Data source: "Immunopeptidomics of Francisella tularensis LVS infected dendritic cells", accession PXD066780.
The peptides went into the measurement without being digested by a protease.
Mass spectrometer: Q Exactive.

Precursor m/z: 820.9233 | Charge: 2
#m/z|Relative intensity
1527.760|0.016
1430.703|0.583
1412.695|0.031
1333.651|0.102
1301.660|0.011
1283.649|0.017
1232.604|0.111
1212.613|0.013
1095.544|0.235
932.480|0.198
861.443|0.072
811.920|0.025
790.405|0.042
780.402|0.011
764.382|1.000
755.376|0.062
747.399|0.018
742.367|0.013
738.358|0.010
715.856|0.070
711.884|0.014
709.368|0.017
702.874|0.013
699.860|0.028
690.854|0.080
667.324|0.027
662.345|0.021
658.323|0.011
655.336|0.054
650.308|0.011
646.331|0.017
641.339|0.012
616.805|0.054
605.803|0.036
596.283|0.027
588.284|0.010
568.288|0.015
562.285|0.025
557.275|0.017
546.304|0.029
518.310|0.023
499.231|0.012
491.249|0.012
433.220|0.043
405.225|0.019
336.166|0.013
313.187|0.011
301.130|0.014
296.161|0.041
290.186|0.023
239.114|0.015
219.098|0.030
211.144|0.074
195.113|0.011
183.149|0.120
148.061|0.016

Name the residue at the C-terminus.
E (glutamate).

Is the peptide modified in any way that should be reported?
No, none.

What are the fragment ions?
148.061 -> y_1 +E, 219.098 -> y_2 +A, 790.405 -> y_8, 861.443 -> y_9 +A, 932.480 -> y_10 +A, 1095.544 -> y_11 +Y, 1232.604 -> y_12 +H, 616.805 -> y_12++, 1333.651 -> y_13 +T, 667.324 -> y_13++, 1430.703 -> y_14 +P, 715.856 -> y_14++, 1527.760 -> y_15 +P, 764.382 -> y_15++, 211.144 -> b_2 +IP, 546.304 -> b_5 +PTH, 709.368 -> b_6 +Y, 780.402 -> b_7 +A, 662.345 -> b_13++, 711.884 -> b_14++ +V, 747.399 -> b_15++ +A, 658.323 -> y_13-H2O++, 1412.695 -> y_14-H2O, 755.376 -> y_15-H2O++, 290.186 -> b_3-H2O, 702.874 -> b_14-H2O++, 183.149 -> a_2, 518.310 -> a_5, 811.920 -> prec-H2O++, 195.113 -> PP internal, 239.114 -> TH internal, 296.161 -> PPT internal, 301.130 -> HY internal, 336.166 -> PTH internal, 433.220 -> PPTH internal, 499.231 -> PTHY internal, 596.283 -> PPTHY internal

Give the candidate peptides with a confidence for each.
IPPTHYAASRAASVAE
ID confidence: high, 99%

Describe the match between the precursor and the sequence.
Calculation gives m/z 820.9232, hence an error of +0.1 ppm.